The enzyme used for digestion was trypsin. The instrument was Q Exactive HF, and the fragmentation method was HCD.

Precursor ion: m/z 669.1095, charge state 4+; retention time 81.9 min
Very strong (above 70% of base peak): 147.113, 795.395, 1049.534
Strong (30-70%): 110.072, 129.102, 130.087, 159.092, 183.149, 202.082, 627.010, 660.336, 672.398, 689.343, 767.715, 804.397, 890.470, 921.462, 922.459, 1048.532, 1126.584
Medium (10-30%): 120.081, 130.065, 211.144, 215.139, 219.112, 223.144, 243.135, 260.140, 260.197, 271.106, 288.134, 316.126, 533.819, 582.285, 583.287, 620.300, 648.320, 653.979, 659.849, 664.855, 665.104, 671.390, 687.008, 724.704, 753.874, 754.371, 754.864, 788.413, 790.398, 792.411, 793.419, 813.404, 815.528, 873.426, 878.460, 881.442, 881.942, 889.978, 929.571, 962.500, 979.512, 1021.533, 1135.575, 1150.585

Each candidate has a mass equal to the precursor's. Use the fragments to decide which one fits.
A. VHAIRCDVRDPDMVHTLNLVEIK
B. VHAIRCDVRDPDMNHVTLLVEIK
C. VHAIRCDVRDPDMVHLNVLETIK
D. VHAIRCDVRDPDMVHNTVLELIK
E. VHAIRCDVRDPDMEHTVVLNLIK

VHAIRCDVRDPDMVHNTVLELIK, labeled D.

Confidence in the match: probable, 90%
Fragment ions: 795.40 = b7; 147.11 = y1; 627.01 = y16³⁺; 110.07 = immonium H; 804.40 = b14²⁺; 129.10 = y1-H2O; 689.34 = b12²⁺; 130.09 = y1-NH3; 767.72 = b20³⁺; 890.47 = y15²⁺; 653.98 = b17³⁺; 754.86 = b13²⁺; 929.57 = y8; 260.20 = y2; 533.82 = y9²⁺; 664.86 = p-NH3⁴⁺; 620.30 = b16³⁺; 687.01 = b18³⁺; 665.10 = p-NH3⁴⁺ isotope; 815.53 = y7; 724.70 = b19³⁺; 582.29 = b15³⁺